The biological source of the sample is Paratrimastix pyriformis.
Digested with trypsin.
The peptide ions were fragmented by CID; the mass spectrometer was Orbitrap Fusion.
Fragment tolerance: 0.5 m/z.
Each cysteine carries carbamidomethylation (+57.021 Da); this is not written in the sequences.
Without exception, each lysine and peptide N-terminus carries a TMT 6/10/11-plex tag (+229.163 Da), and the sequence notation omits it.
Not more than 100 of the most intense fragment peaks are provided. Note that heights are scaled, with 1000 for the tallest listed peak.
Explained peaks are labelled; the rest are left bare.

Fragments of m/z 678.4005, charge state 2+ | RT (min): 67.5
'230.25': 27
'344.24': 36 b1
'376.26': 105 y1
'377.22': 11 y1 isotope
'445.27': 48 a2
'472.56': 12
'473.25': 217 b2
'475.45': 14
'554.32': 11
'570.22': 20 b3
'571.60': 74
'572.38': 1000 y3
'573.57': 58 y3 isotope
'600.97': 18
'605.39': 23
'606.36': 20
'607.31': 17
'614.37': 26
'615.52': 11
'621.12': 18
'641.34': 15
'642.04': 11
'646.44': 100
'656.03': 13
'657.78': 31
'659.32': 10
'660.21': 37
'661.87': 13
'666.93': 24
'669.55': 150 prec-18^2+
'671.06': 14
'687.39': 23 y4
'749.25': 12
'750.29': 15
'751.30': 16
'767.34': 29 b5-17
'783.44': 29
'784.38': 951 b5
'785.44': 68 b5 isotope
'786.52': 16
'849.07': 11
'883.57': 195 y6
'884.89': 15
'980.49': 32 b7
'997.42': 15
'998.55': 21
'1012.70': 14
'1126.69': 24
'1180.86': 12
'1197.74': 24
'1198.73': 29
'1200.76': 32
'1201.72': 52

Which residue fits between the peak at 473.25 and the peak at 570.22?
The observed gap, 96.97, agrees with the residue mass of proline (P), 97.05.

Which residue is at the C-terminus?
Lysine, K.

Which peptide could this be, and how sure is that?
1) NEPVDPVK - 99%